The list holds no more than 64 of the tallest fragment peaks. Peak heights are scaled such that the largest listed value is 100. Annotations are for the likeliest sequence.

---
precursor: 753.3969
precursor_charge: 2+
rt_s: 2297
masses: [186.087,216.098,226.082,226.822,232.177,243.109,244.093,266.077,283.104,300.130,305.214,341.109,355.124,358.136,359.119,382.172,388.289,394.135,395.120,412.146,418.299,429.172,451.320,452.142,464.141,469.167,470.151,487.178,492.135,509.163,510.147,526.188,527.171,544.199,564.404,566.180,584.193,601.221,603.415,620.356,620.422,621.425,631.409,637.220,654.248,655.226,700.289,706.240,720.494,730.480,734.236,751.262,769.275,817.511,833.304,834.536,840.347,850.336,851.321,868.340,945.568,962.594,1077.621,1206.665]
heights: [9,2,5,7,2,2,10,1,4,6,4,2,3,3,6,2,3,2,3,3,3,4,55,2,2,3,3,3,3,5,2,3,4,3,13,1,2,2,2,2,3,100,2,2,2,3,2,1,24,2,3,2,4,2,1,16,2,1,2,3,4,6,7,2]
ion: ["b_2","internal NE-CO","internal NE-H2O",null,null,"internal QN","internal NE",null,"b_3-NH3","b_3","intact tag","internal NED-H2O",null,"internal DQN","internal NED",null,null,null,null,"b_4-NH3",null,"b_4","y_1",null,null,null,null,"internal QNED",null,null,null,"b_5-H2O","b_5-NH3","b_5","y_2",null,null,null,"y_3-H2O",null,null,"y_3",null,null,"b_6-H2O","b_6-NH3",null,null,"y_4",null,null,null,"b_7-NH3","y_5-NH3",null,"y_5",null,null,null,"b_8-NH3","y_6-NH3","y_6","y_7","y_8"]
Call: GQNEDQNVGIK[TMTpro]
Confidence in the match: firm, 99%
PTMs: a TMTpro tag on K11
Mass error: -0.9 ppm
Bonds covered: 9 of 10
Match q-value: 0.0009
Neutral mass: 1504.779 Da
Order not shown by the fragments: G1-Q2

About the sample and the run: The enzyme used for digestion was trypsin. The mass spectrometer used for acquisition was Orbitrap Fusion Lumos.